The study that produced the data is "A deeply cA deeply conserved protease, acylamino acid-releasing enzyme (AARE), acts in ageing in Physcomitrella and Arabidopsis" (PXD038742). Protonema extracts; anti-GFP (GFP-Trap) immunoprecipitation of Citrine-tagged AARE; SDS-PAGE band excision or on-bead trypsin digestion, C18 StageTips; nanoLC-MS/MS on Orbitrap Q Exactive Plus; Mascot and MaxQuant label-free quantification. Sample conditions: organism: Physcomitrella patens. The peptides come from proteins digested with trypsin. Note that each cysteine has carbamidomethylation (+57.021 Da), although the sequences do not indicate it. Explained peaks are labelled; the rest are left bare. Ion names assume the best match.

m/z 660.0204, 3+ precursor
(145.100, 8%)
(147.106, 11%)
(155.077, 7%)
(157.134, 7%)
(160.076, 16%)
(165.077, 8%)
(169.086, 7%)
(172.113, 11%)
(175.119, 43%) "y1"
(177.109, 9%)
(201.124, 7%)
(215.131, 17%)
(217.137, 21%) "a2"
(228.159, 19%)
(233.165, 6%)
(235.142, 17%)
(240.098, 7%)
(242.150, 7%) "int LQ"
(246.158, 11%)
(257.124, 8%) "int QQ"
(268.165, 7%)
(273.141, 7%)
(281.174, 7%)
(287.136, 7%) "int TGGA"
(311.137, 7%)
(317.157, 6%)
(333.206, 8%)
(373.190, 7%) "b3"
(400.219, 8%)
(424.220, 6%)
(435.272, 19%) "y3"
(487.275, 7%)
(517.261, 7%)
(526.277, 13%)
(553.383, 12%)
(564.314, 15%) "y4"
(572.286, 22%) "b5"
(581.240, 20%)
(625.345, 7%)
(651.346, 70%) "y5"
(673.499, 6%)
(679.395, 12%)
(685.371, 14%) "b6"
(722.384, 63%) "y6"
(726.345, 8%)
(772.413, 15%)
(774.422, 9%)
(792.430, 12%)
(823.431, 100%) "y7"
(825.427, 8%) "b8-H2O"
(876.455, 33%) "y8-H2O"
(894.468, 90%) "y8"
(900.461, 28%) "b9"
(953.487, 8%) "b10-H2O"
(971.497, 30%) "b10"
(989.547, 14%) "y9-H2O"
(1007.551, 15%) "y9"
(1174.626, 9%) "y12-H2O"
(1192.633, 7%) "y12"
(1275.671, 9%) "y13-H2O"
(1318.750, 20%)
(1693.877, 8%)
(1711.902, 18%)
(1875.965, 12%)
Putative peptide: MLQQAITGGALATASEFIR
Confidence: 0.99
Other possibilities: -
Mods: none
Chemical formula: C86H144N24O27S
Calculated mass: 1977.0353 Da
Matched intensity: 61%
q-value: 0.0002
Protein: Uncharacterized protein (LOC112294774, A9SDP8)
Location: 126-144
Precursor neutral mass: 1977.039 Da